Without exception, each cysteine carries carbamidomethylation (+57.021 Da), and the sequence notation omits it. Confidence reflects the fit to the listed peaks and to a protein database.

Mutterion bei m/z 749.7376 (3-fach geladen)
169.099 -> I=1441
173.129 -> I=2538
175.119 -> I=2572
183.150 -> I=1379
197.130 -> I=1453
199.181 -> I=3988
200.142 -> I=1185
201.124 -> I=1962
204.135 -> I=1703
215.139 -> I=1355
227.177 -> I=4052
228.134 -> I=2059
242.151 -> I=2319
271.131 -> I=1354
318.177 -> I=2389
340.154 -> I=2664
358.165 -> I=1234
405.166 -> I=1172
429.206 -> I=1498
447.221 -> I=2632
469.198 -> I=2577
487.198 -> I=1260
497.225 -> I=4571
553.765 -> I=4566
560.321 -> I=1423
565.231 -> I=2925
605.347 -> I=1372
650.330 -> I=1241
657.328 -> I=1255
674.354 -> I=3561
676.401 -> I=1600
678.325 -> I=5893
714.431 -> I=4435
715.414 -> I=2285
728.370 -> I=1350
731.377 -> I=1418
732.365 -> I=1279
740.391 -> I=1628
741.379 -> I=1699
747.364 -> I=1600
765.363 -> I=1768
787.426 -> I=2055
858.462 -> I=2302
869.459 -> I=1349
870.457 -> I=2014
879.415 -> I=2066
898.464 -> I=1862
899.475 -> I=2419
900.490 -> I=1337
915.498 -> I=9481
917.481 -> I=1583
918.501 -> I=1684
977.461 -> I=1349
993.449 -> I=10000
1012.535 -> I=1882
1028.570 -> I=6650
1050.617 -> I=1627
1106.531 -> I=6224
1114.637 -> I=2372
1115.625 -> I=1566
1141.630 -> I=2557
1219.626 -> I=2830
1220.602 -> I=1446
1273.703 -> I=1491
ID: [+27.9949]-GHLDNISNNLLIGAINIENGK
Certainty: 65%
Other candidates: none of these, 35%
Observed mass: 2246.191 Da
Peak annotations:
169.099 -> I=1441 [?]
173.129 -> I=2538 [int. IS-CO]
175.119 -> I=2572 [?]
183.150 -> I=1379 [?]
197.130 -> I=1453 [?]
199.181 -> I=3988 [int. LL-CO]
200.142 -> I=1185 [int. NI-CO]
201.124 -> I=1962 [int. IS]
204.135 -> I=1703 [y2]
215.139 -> I=1355 [?]
227.177 -> I=4052 [int. LL]
228.134 -> I=2059 [int. NI]
242.151 -> I=2319 [int. IGA]
271.131 -> I=1354 [?]
318.177 -> I=2389 [y3]
340.154 -> I=2664 [?]
358.165 -> I=1234 [?]
405.166 -> I=1172 [?]
429.206 -> I=1498 [y4-H2O]
447.221 -> I=2632 [y4]
469.198 -> I=2577 [?]
487.198 -> I=1260 [?]
497.225 -> I=4571 [b9++]
553.765 -> I=4566 [b10++]
560.321 -> I=1423 [?]
565.231 -> I=2925 [b5]
605.347 -> I=1372 [?]
650.330 -> I=1241 [a6]
657.328 -> I=1255 [y6-NH3]
674.354 -> I=3561 [y6]
676.401 -> I=1600 [?]
678.325 -> I=5893 [b6]
714.431 -> I=4435 [?]
715.414 -> I=2285 [?]
728.370 -> I=1350 [?]
731.377 -> I=1418 [?]
732.365 -> I=1279 [?]
740.391 -> I=1628 [?]
741.379 -> I=1699 [?]
747.364 -> I=1600 [?]
765.363 -> I=1768 [b7]
787.426 -> I=2055 [y7]
858.462 -> I=2302 [y8]
869.459 -> I=1349 [?]
870.457 -> I=2014 [?]
879.415 -> I=2066 [?]
898.464 -> I=1862 [y9-NH3]
899.475 -> I=2419 [?]
900.490 -> I=1337 [?]
915.498 -> I=9481 [y9]
917.481 -> I=1583 [?]
918.501 -> I=1684 [?]
977.461 -> I=1349 [?]
993.449 -> I=10000 [b9]
1012.535 -> I=1882 [?]
1028.570 -> I=6650 [y10]
1050.617 -> I=1627 [?]
1106.531 -> I=6224 [b10]
1114.637 -> I=2372 [?]
1115.625 -> I=1566 [?]
1141.630 -> I=2557 [?]
1219.626 -> I=2830 [b11]
1220.602 -> I=1446 [?]
1273.703 -> I=1491 [?]

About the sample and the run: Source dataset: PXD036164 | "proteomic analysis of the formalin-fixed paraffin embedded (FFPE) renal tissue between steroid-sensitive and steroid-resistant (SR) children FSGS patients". Biological source: Homo sapiens. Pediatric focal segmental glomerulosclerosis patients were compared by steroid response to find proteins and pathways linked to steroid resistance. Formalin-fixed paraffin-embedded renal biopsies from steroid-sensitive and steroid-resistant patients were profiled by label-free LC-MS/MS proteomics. Experimental condition: material: kidney biopsy, formalin-fixed paraffin-embedded; clinical group: focal segmental glomerulosclerosis (children). enzyme=trypsin. MS2 spectra: HCD, acquired on Q Exactive HF.